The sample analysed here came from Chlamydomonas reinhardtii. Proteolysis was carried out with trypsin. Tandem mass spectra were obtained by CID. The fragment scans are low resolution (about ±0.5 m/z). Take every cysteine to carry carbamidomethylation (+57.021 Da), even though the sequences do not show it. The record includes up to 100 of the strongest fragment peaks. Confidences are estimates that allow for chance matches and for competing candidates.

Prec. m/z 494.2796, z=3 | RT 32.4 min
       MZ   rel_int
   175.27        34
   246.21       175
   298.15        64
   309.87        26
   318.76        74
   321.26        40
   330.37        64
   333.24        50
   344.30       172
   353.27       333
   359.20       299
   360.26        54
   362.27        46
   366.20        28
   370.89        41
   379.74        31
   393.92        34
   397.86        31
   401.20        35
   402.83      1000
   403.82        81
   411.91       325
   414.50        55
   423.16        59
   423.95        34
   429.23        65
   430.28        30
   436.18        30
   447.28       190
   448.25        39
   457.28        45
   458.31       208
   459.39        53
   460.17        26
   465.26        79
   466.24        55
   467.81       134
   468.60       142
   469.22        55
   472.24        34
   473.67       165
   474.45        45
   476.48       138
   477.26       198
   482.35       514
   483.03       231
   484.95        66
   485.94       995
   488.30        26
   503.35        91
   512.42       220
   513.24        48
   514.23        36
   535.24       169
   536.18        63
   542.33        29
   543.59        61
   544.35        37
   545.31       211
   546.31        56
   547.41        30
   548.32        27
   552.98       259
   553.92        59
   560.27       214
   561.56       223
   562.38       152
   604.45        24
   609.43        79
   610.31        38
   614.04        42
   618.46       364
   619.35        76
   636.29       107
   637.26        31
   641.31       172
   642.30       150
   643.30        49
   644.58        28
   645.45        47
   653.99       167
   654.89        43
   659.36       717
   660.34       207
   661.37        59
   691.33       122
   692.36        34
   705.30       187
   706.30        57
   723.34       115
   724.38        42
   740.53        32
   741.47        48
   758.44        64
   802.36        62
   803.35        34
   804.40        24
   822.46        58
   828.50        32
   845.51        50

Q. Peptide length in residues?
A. Residues: 15.

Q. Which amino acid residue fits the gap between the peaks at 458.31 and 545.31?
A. Subtraction gives 87.00, which matches the residue mass of serine (S) (87.03).

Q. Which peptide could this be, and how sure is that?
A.
1. HVGAAVTSVNSVLAR	99%

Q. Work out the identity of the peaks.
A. 246.21 -> y2, 353.27 -> b8-H2O++, 359.20 -> y3, 360.26 -> y3 iso1, 402.83 -> b9-H2O++, 411.91 -> b9++, 436.18 -> b5, 458.31 -> y4, 459.39 -> y4 iso1, 468.60 -> b10++, 473.67 -> y9++, 503.35 -> b11-H2O++, 512.42 -> b11++, 535.24 -> b6, 536.18 -> b6 iso1, 545.31 -> y5, 546.31 -> y5 iso1, 552.98 -> b12-H2O++, 618.46 -> b13++, 636.29 -> b7, 637.26 -> b7 iso1, 641.31 -> y6-H2O, 653.99 -> b14++, 659.36 -> y6, 660.34 -> y6 iso1, 705.30 -> b8-H2O, 706.30 -> b8-H2O iso1, 723.34 -> b8, 724.38 -> b8 iso1, 758.44 -> y7, 822.46 -> b9, 845.51 -> y8

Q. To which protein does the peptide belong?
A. superoxide dismutase (MSD3, A8J3M8), residues 73 to 87.

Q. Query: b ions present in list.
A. b5, b6, b7, b8, b9, b10, b11, b13 and b14.